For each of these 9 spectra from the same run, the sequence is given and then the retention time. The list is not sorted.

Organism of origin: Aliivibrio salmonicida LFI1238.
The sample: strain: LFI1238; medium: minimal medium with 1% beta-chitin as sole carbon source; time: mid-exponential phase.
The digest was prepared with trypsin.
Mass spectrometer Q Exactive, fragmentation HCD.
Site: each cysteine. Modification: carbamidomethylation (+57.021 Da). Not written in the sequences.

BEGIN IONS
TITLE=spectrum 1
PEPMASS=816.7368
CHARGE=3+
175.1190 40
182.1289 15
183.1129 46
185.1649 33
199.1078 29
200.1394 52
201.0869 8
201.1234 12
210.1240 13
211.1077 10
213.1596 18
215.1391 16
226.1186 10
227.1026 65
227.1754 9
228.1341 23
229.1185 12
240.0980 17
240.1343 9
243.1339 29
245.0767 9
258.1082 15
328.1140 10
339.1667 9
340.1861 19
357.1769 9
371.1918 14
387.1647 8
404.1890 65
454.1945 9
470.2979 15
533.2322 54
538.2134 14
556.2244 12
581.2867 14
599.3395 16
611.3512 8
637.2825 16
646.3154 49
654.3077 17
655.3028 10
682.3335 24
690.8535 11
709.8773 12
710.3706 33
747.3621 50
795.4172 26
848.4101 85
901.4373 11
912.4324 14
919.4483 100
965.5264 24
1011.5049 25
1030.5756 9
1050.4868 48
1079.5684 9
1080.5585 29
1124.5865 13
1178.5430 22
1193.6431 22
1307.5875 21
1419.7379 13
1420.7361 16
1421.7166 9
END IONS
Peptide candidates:
* QVEDTVKEVLEQMATTLEGGDR (99%)
Peak assignments: 919.4483 [y9], 848.4101 [y8], 404.1890 [y4], 533.2322 [y5], 200.1394 [a2], 747.3621 [y7], 646.3154 [y6], 1050.4868 [y10], 183.1129 [int TV-H2O], 175.1190 [y1], 185.1649 [int VL-CO], 243.1339 [int LE], 1011.5049 [b9-NH3], 228.1341 [b2], 1178.5430 [y11], 1307.5875 [y12], 213.1596 [int VL], 240.0980 [int EQ-H2O], 215.1391 [int TL], 470.2979 [int KEVL], 258.1082 [int EQ], 912.4324 [b8-NH3], 371.1918 [int LEQ], 210.1240 [b2-H2O], 1124.5865 [b10-NH3], 556.2244 [b5-NH3], 229.1185 [int VE], 201.1234 [int TV], 901.4373 [y9-H2O], 690.8535 [b12-H2O²⁺], 211.1077 [b2-NH3], 454.1945 [b4-H2O], 339.1667 [b3-H2O], 245.0767 [int ED], 357.1769 [b3], 387.1647 [y4-NH3]
RT: 66.6 min

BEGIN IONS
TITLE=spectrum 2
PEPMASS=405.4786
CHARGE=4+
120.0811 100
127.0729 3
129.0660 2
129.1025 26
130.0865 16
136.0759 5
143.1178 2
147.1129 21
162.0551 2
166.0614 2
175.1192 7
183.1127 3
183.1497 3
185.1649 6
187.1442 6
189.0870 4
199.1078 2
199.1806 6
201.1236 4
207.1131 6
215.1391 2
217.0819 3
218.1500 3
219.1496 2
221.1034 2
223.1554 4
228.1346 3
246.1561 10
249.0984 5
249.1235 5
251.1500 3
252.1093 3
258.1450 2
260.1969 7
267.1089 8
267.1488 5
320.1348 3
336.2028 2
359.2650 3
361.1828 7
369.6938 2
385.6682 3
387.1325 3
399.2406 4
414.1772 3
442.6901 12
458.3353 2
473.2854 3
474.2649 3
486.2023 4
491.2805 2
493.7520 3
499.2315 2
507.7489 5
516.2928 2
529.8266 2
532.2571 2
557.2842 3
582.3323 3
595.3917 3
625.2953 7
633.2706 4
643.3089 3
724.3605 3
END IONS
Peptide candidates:
* FFEHIHNVHVVLK (99%)
Peak assignments: 120.0811 [immonium F], 129.1025 [y1-H2O], 147.1129 [y1], 130.0865 [y1-NH3], 267.1089 [int EH], 260.1969 [y2], 267.1488 [a2], 249.0984 [int EH-H2O], 399.2406 [y10³⁺], 223.1554 [int HI-CO], 359.2650 [y3], 473.2854 [y8²⁺], 252.1093 [int HN], 414.1772 [int FEH], 251.1500 [int HI], 595.3917 [y5], 529.8266 [y9²⁺], 491.2805 [y12³⁺], 336.2028 [int VHV], 458.3353 [y4]
RT: 84.5 min

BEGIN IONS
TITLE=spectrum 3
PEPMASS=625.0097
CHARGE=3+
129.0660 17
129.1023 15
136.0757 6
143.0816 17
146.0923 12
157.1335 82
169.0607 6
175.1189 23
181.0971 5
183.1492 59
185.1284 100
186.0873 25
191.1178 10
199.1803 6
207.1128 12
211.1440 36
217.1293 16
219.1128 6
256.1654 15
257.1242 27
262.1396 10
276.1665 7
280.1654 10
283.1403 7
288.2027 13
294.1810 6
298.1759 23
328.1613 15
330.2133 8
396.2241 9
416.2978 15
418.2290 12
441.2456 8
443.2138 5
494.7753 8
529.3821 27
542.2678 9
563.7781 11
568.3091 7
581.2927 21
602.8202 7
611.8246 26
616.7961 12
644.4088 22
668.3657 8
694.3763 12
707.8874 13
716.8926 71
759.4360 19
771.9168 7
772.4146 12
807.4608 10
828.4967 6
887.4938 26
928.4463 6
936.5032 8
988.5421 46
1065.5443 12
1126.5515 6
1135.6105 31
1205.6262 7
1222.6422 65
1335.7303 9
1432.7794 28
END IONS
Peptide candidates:
* IAAGQPLSFTQDDIKLR (99%)
Peak assignments: 185.1284 [b2], 157.1335 [a2], 716.8926 [y12²⁺], 1222.6422 [y10], 183.1492 [int PL-CO], 988.5421 [y8], 211.1440 [int PL], 1135.6105 [y9], 1432.7794 [y12], 257.1242 [int AGQ], 529.3821 [y4], 611.8246 [y10²⁺], 887.4938 [y7], 186.0873 [int GQ], 298.1759 [int PLS], 175.1189 [y1], 644.4088 [y5], 759.4360 [y6], 129.0660 [int AG], 143.0816 [int AA], 328.1613 [int AAGQ], 416.2978 [y3], 256.1654 [b3], 707.8874 [y12-H2O²⁺], 288.2027 [y2], 772.4146 [y13-NH3²⁺], 280.1654 [int PLS-H2O], 1335.7303 [y11], 396.2241 [int GQPL], 494.7753 [y8²⁺], 441.2456 [b5], 668.3657 [y11²⁺], 568.3091 [y9²⁺], 1205.6262 [y10-NH3], 602.8202 [y10-H2O²⁺], 771.9168 [y13-H2O²⁺], 283.1403 [int GQP]
RT: 34.4 min

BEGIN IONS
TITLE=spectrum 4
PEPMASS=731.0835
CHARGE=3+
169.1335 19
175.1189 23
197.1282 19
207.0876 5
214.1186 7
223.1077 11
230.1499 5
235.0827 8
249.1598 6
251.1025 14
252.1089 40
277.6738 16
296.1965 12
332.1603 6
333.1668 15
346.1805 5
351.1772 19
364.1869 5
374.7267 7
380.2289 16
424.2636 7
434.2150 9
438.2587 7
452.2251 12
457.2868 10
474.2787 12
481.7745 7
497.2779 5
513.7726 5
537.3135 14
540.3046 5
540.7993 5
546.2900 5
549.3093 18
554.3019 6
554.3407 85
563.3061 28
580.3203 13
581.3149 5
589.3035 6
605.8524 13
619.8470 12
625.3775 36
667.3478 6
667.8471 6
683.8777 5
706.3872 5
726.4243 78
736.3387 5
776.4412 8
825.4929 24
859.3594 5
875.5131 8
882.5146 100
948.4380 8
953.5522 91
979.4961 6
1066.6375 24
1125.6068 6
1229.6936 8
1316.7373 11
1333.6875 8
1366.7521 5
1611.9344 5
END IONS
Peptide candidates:
* HNVTKPVVSYIAGVTAPPGKR (99%)
Peak assignments: 882.5146 [y9], 953.5522 [y10], 554.3407 [y5], 726.4243 [y7], 252.1089 [b2], 625.3775 [y6], 563.3061 [b10²⁺], 1066.6375 [y11], 825.4929 [y8], 175.1189 [y1], 197.1282 [int PV], 169.1335 [int PV-CO], 351.1772 [b3], 277.6738 [y5²⁺], 380.2289 [int PPGK], 333.1668 [b3-H2O], 251.1025 [int SY], 537.3135 [y5-NH3], 580.3203 [b5], 296.1965 [int PVV], 452.2251 [b4], 619.8470 [b11²⁺], 1316.7373 [y13], 223.1077 [int SY-CO], 457.2868 [y4], 434.2150 [b4-H2O], 875.5131 [b8], 235.0827 [b2-NH3], 776.4412 [b7], 1229.6936 [y12], 214.1186 [int NV], 438.2587 [b8²⁺], 481.7745 [b9²⁺], 1125.6068 [b10], 554.3019 [b10-H2O²⁺], 683.8777 [b13²⁺], 1611.9344 [y16], 546.2900 [int PVVSY], 230.1499 [int TK], 364.1869 [int SYI], 1366.7521 [b13]
RT: 21.6 min

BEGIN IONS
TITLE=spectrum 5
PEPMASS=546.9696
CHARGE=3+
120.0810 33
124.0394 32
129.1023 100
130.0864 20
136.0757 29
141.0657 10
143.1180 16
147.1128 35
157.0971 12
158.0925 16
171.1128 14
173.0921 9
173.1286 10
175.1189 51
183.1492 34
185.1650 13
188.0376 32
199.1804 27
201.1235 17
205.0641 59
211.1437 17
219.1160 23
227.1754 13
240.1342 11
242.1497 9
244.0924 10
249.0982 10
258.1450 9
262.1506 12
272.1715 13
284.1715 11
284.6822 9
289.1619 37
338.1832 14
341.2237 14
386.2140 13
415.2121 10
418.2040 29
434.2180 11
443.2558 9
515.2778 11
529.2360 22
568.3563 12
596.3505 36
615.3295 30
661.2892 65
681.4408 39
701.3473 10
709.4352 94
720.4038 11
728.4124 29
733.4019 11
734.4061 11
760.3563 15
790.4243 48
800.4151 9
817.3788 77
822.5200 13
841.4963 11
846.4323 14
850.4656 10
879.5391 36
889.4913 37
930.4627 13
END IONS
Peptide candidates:
* ATGRPIIIGVDQEGGR (99%)
Peak assignments: 709.4352 [b7], 817.3788 [y8], 661.2892 [y6], 175.1189 [y1], 681.4408 [a7], 289.1619 [y3], 596.3505 [b6], 879.5391 [b9], 418.2040 [y4], 529.2360 [y5-NH3], 158.0925 [y1-NH3], 760.3563 [y7], 930.4627 [y9], 822.5200 [b8], 386.2140 [b4], 568.3563 [a6], 244.0924 [int EGG], 173.0921 [b2]
RT: 20.9 min

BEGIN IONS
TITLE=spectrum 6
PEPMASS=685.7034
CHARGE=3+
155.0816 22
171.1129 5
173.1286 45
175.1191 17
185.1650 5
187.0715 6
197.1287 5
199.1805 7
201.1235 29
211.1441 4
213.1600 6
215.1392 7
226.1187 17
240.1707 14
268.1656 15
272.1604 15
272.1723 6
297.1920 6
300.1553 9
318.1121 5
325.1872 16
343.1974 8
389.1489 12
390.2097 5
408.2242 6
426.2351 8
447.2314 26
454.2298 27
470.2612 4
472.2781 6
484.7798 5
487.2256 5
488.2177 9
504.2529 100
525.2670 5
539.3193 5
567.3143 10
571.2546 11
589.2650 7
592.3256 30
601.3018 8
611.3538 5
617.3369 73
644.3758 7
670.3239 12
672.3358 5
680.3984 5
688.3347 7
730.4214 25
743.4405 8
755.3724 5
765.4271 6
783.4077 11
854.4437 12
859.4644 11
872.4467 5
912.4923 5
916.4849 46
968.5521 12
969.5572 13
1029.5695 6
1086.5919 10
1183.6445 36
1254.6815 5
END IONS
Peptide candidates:
* TVAAMDVLAPGIGEIIGGSQR (99%)
Peak assignments: 504.2529 [y5], 617.3369 [y6], 916.4849 [y9], 173.1286 [a2], 1183.6445 [y12], 592.3256 [y12²⁺], 201.1235 [b2], 454.2298 [int PGIGE], 447.2314 [y4], 730.4214 [y7], 155.0816 [int PG], 175.1191 [y1], 226.1187 [int APG], 325.1872 [b4-H2O], 272.1604 [b3], 268.1656 [int PGI], 854.4437 [b9-H2O], 389.1489 [int AAMD], 670.3239 [b7-H2O], 783.4077 [b8-H2O], 859.4644 [y8], 571.2546 [b6-H2O], 1086.5919 [y11], 567.3143 [int PGIGEI], 300.1553 [int IGE], 343.1974 [b4], 589.2650 [b6], 688.3347 [b7], 1029.5695 [y10], 187.0715 [int GE], 213.1600 [int VL], 487.2256 [y5-NH3], 318.1121 [int AMD], 185.1650 [int VL-CO], 390.2097 [y3], 1254.6815 [y13], 171.1129 [int VA]
RT: 56.7 min

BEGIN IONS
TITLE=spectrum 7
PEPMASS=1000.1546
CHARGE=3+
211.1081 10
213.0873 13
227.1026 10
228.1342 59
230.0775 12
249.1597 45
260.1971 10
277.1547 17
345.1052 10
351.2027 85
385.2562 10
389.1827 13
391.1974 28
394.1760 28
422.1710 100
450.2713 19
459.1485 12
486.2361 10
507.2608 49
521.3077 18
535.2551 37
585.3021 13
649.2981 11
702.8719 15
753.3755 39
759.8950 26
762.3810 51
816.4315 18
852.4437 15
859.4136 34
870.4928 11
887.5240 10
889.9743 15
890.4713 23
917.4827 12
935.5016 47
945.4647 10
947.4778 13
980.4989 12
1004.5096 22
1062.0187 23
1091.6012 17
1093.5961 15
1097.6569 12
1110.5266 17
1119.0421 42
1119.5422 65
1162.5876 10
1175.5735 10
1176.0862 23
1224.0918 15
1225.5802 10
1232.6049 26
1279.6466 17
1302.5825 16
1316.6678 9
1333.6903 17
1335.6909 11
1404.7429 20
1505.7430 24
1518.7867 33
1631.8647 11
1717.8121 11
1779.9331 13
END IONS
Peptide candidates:
* [Gln->pyro-Glu]-QFYINLNDNDFLNANQRPPGYAVFGK (99%)
Peak assignments: 422.1710 [b3], 351.2027 [y3], 1119.5422 [y20²⁺ 13C], 228.1342 [int IN], 762.3810 [b6], 507.2608 [a4], 935.5016 [y9], 249.1597 [int YI-CO], 1119.0421 [y20²⁺], 535.2551 [b4], 1518.7867 [y14], 391.1974 [int YIN], 394.1760 [a3], 759.8950 [y14²⁺], 1232.6049 [y22²⁺], 890.4713 [y16²⁺ 13C], 1062.0187 [y19²⁺], 1004.5096 [y18²⁺], 1404.7429 [y13], 450.2713 [y4], 521.3077 [y5], 816.4315 [y15²⁺], 1091.6012 [y10], 277.1547 [int YI], 1110.5266 [y20-NH3²⁺], 1333.6903 [y12], 702.8719 [y13²⁺], 889.9743 [y16²⁺], 1224.0918 [y22-NH3²⁺], 585.3021 [int PPGYAV], 947.4778 [y17²⁺], 389.1827 [int PGYA], 459.1485 [int NDND], 230.0775 [int ND], 1631.8647 [y15], 649.2981 [b5], 345.1052 [int DND], 1175.5735 [y21²⁺], 486.2361 [int PPGYA], 1316.6678 [y12-NH3]
Likely co-fragmented peptide: IGIPDPEGELQYVMNAVR [z=2] - 852.4437 [y7], 980.4989 [y8], 1279.6466 [y11], 1505.7430 [y13], 1717.8121 [y15]
RT: 62.5 min

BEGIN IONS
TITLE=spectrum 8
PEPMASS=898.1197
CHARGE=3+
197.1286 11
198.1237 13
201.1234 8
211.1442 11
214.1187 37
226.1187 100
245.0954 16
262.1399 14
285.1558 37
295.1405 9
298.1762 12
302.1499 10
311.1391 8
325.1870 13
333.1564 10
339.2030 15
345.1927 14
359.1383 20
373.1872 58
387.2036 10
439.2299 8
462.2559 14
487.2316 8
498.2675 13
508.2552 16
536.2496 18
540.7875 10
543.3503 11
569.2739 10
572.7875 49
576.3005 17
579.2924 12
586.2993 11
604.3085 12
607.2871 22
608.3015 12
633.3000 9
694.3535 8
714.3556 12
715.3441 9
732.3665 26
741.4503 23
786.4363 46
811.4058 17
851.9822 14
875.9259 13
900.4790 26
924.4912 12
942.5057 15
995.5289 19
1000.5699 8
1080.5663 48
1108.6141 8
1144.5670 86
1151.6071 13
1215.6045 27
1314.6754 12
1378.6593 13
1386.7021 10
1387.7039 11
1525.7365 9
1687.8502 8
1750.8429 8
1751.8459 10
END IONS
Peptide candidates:
* VNAFTAQPIPQFYAPM[Oxidation]NPLNSLDK (99%)
Peak assignments: 226.1187 [int QP], 1144.5670 [y10], 373.1872 [int PQF], 572.7875 [y10²⁺], 1080.5663 [y10-CH4SO], 786.4363 [y7], 285.1558 [b3], 214.1187 [b2], 1215.6045 [y11], 732.3665 [b7], 900.4790 [y8], 607.2871 [int PQFYA], 359.1383 [int PM[Oxidation]N], 536.2496 [int PQFY], 576.3005 [y5], 811.4058 [b8-H2O], 245.0954 [int PM[Oxidation]], 942.5057 [b9], 339.2030 [int QPI], 462.2559 [y4], 262.1399 [y2], 345.1927 [y6²⁺], 198.1237 [int QP-CO], 1151.6071 [y11-CH4SO], 875.9259 [y15²⁺], 325.1870 [int NPL], 1378.6593 [y12], 608.3015 [y11²⁺], 1314.6754 [b12], 924.4912 [b9-H2O], 714.3556 [b7-H2O], 604.3085 [b6], 586.2993 [b6-H2O], 211.1442 [int PI], 1751.8459 [y15 13C], 569.2739 [int PM[Oxidation]NPL], 333.1564 [int NAF], 540.7875 [y10-CH4SO²⁺], 715.3441 [b7-NH3], 1525.7365 [y13], 311.1391 [int FY], 439.2299 [int NPLN], 201.1234 [int SL], 1750.8429 [y15]
RT: 54.0 min

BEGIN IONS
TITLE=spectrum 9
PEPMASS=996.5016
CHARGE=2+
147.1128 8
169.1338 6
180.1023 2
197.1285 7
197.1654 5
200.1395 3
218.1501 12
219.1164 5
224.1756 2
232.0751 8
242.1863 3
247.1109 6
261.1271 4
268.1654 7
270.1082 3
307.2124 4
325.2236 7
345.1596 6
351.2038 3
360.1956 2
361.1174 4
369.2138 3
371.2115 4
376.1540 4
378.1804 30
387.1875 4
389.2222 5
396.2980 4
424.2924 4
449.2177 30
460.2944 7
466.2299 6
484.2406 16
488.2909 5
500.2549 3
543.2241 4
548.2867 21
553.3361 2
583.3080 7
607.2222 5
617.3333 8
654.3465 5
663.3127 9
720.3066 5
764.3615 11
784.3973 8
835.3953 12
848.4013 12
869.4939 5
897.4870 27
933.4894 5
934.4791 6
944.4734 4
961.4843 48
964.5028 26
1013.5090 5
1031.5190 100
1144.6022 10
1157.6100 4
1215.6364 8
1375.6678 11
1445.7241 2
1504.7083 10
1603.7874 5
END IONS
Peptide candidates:
* KLM[Oxidation]VECAIPVATDVACAK (99%)
Peak assignments: 1031.5190 [y10], 961.4843 [b8], 449.2177 [y4], 378.1804 [y3], 897.4870 [b8-CH4SO], 964.5028 [prec-CH4SO²⁺], 548.2867 [y5], 484.2406 [int PVATD], 835.3953 [y8], 218.1501 [y2], 848.4013 [b7], 1375.6678 [y13], 764.3615 [y7], 1144.6022 [y11], 1504.7083 [y14], 663.3127 [y6], 1215.6364 [y12], 784.3973 [b7-CH4SO], 617.3333 [b5], 232.0751 [int CA], 147.1128 [y1], 325.2236 [b3-CH4SO], 268.1654 [int PVA], 583.3080 [int PVATDV], 460.2944 [a4], 197.1285 [int PV], 247.1109 [int M[Oxidation]V], 169.1338 [int PV-CO], 345.1596 [int CAI], 933.4894 [a8], 219.1164 [int M[Oxidation]V-CO], 488.2909 [b4], 389.2222 [b3], 1603.7874 [y15], 1013.5090 [y10-H2O], 261.1271 [int LM[Oxidation]], 361.1174 [int ECA], 376.1540 [int M[Oxidation]VE], 371.2115 [b3-H2O], 424.2924 [b4-CH4SO], 387.1875 [int VATD], 1157.6100 [b10], 242.1863 [b2], 200.1395 [y2-H2O], 369.2138 [int PVAT], 360.1956 [int LM[Oxidation]V], 224.1756 [b2-H2O], 553.3361 [b5-CH4SO]
RT: 30.1 min